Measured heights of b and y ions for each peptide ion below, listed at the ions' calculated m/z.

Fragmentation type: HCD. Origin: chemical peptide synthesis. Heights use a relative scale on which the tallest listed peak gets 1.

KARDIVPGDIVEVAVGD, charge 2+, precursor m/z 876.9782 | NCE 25
[
191.066; 0.01 (y2)
290.135; 0.04 (y3)
361.172; 0.04 (y4)
460.240; 0.04 (y5)
471.267; 0.02 (b4)
533.306; 0.03 (b10^2)
582.840; 0.06 (b11^2)
584.352; 0.02 (b5)
589.283; 0.03 (y6)
647.362; 0.25 (b12^2)
683.420; 0.30 (b6)
688.351; 0.02 (y7)
696.896; 0.46 (b13^2)
732.414; 1.00 (b14^2)
781.949; 0.82 (b15^2)
801.435; 0.03 (y8)
810.459; 0.19 (b16^2)
952.521; 0.06 (b9)
1065.605; 0.02 (b10)
1070.536; 0.11 (y11)
1164.674; 0.05 (b11)
1293.716; 0.04 (b12)
1392.785; 0.02 (b13)
1463.822; 0.01 (b14)
]

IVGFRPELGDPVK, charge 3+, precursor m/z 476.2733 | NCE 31
[
147.113; 0.22 (y1)
213.160; 0.11 (b2)
246.181; 0.06 (y2)
343.234; 0.53 (y3)
515.282; 0.01 (y5)
579.319; 0.02 (y10^2)
591.319; 0.03 (b11^2)
607.830; 1.00 (y11^2)
628.366; 0.02 (y6)
657.364; 0.44 (y12^2)
757.409; 0.02 (y7)
854.462; 0.05 (y8)
]

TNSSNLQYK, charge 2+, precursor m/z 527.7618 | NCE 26
[
147.113; 0.10 (y1)
216.098; 0.51 (b2)
303.130; 0.08 (b3)
310.176; 0.22 (y2)
420.217; 0.05 (y7^2)
438.235; 0.12 (y3)
477.238; 0.06 (y8^2)
551.319; 0.11 (y4)
617.289; 0.02 (b6)
665.362; 0.19 (y5)
745.348; 0.01 (b7)
752.394; 0.28 (y6)
839.426; 1.00 (y7)
953.469; 0.08 (y8)
]

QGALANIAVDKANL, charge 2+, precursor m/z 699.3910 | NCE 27
[
132.102; 0.06 (y1)
186.087; 0.31 (b2)
246.145; 0.18 (y2)
257.124; 0.66 (b3)
317.182; 0.04 (y3)
370.208; 0.28 (b4)
441.246; 0.13 (b5)
445.277; 0.17 (y4)
541.304; 0.01 (b11^2)
555.289; 0.10 (b6)
560.304; 0.42 (y5)
576.822; 0.07 (b12^2)
633.844; 0.17 (b13^2)
659.372; 0.35 (y6)
668.373; 0.17 (b7)
730.409; 1.00 (y7)
739.410; 0.08 (b8)
838.478; 0.07 (b9)
843.493; 0.27 (y8)
953.505; 0.05 (b10)
957.536; 0.49 (y9)
1028.573; 0.42 (y10)
1081.600; 0.02 (b11)
1141.658; 0.19 (y11)
1152.637; 0.07 (b12)
1212.695; 0.05 (y12)
1269.716; 0.05 (y13)
]

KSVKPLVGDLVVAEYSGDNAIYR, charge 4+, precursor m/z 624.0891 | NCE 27
[
175.119; 0.08 (y1)
315.203; 0.06 (b3)
338.182; 0.26 (y2)
376.190; 0.02 (y6^2)
404.701; 0.02 (y7^2)
412.596; 0.05 (b12^3)
436.275; 0.07 (b13^3)
443.298; 0.06 (b4)
448.217; 0.07 (y8^2)
451.266; 0.27 (y3)
462.779; 0.05 (b9^2)
479.289; 0.03 (b14^3)
519.321; 0.26 (b10^2)
522.303; 0.18 (y4)
529.749; 0.13 (y9^2)
533.643; 0.04 (b15^3)
562.654; 0.06 (b16^3)
568.856; 0.58 (b11^2)
618.390; 0.52 (b12^2)
636.346; 0.26 (y5)
653.434; 0.03 (b6)
653.908; 0.48 (b13^2)
681.697; 0.03 (b20^3)
718.430; 1.00 (b14^2)
751.373; 0.21 (y6)
752.503; 0.05 (b7)
785.399; 0.02 (y14^2)
799.961; 0.13 (b15^2)
808.395; 0.79 (y7)
843.477; 0.03 (b16^2)
895.427; 0.74 (y8)
924.551; 0.02 (b9)
929.501; 0.03 (b18^2)
986.523; 0.02 (b19^2)
1022.042; 0.03 (b20^2)
1037.635; 0.04 (b10)
1058.490; 0.23 (y9)
1136.704; 0.09 (b11)
1187.533; 0.05 (y10)
1235.772; 0.03 (b12)
1258.570; 0.03 (y11)
]

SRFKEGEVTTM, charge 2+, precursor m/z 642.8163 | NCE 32
[
150.058; 0.31 (y1)
251.106; 0.79 (y2)
352.154; 0.12 (y3)
391.209; 0.11 (b3)
417.709; 0.11 (b7^2)
467.243; 0.24 (b8^2)
517.767; 0.31 (b9^2)
568.291; 0.34 (b10^2)
648.346; 0.17 (b5)
705.368; 0.13 (b6)
834.410; 1.00 (b7)
933.479; 0.76 (b8)
1034.526; 0.47 (b9)
]

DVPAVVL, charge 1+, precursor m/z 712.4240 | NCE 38
[
132.102; 0.02 (y1)
215.103; 0.10 (b2)
231.170; 0.10 (y2)
312.155; 0.33 (b3)
330.239; 0.04 (y3)
383.193; 1.00 (b4)
482.261; 0.52 (b5)
498.329; 0.42 (y5)
581.329; 0.06 (b6)
]

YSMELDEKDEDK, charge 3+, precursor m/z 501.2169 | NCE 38
[
147.113; 0.92 (y1)
251.103; 0.33 (b2)
262.140; 0.75 (y2)
382.177; 0.08 (y6^2)
391.182; 0.33 (y3)
439.691; 0.17 (y7^2)
496.233; 0.25 (y8^2)
498.721; 0.25 (b8^2)
506.209; 0.83 (y4)
560.754; 0.17 (y9^2)
626.274; 0.17 (y10^2)
634.304; 0.58 (y5)
763.347; 0.58 (y6)
878.374; 1.00 (y7)
991.458; 0.75 (y8)
1120.500; 0.58 (y9)
]

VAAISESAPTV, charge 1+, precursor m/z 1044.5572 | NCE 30
[
171.113; 0.15 (b2)
219.134; 0.09 (y2)
242.150; 0.54 (b3)
316.187; 1.00 (y3)
355.234; 0.24 (b4)
387.224; 0.16 (y4)
442.266; 0.09 (b5)
571.309; 0.09 (b6)
658.341; 0.16 (b7)
690.330; 0.03 (y7)
729.378; 0.12 (b8)
]

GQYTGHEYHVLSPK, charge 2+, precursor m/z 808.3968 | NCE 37
[
147.113; 0.34 (y1)
186.087; 0.68 (b2)
244.166; 1.00 (y2)
331.198; 0.50 (y3)
349.151; 0.10 (b3)
444.282; 0.12 (y4)
450.198; 0.02 (b4)
537.225; 0.17 (b9^2)
543.350; 0.06 (y5)
555.291; 0.07 (y9^2)
583.801; 0.04 (y10^2)
586.760; 0.07 (b10^2)
634.325; 0.03 (y11^2)
644.279; 0.12 (b6)
680.409; 0.09 (y6)
715.857; 0.05 (y12^2)
773.321; 0.19 (b7)
843.472; 0.11 (y7)
936.385; 0.20 (b8)
972.515; 0.09 (y8)
1073.443; 0.23 (b9)
1109.574; 0.05 (y9)
1166.595; 0.10 (y10)
1172.512; 0.12 (b10)
1267.643; 0.06 (y11)
1285.596; 0.04 (b11)
1430.706; 0.05 (y12)
]

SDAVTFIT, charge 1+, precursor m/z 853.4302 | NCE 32
[
203.066; 0.20 (b2)
233.150; 0.15 (y2)
274.103; 1.00 (b3)
373.172; 0.29 (b4)
380.218; 0.02 (y3)
474.219; 0.31 (b5)
481.266; 0.02 (y4)
621.288; 0.23 (b6)
734.372; 0.03 (b7)
]

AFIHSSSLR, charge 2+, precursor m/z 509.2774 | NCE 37
[
175.119; 0.19 (y1)
219.113; 0.32 (b2)
288.203; 0.02 (y2)
343.683; 0.71 (y6^2)
375.235; 0.03 (y3)
400.225; 0.08 (y7^2)
462.267; 0.20 (y4)
469.256; 0.02 (b4)
473.759; 0.03 (y8^2)
549.299; 1.00 (y5)
686.358; 0.86 (y6)
799.442; 0.25 (y7)
]

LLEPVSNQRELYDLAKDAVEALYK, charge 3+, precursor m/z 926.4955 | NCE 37
[
147.113; 0.31 (y1)
227.175; 1.00 (b2)
310.176; 0.52 (y2)
356.218; 0.09 (b3)
423.260; 0.16 (y3)
453.271; 0.02 (b4)
494.297; 0.27 (y4)
518.787; 0.07 (y9^2)
519.291; 0.03 (b9^2)
554.306; 0.03 (y10^2)
610.848; 0.02 (y11^2)
623.340; 0.19 (y5)
722.408; 0.08 (y6)
779.399; 0.02 (b13^2)
793.445; 0.18 (y7)
908.472; 0.29 (y8)
935.507; 0.02 (b16^2)
949.007; 0.01 (y16^2)
993.021; 0.03 (b17^2)
1036.567; 0.14 (y9)
1037.574; 0.09 (b9)
1107.604; 0.10 (y10)
1113.574; 0.07 (y19^2)
1163.108; 0.04 (y20^2)
1166.616; 0.02 (b10)
1211.634; 0.22 (y21^2)
1220.688; 0.07 (y11)
1276.156; 0.05 (y22^2)
1279.700; 0.02 (b11)
1335.715; 0.02 (y12)
1442.764; 0.02 (b12)
1557.791; 0.12 (b13)
1611.863; 0.01 (y14)
1670.875; 0.01 (b14)
1741.912; 0.03 (b15)
]

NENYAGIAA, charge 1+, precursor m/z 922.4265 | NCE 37
[
161.092; 0.05 (y2)
244.093; 1.00 (b2)
358.136; 0.62 (b3)
521.199; 0.18 (b4)
592.236; 0.03 (b5)
649.258; 0.04 (b6)
]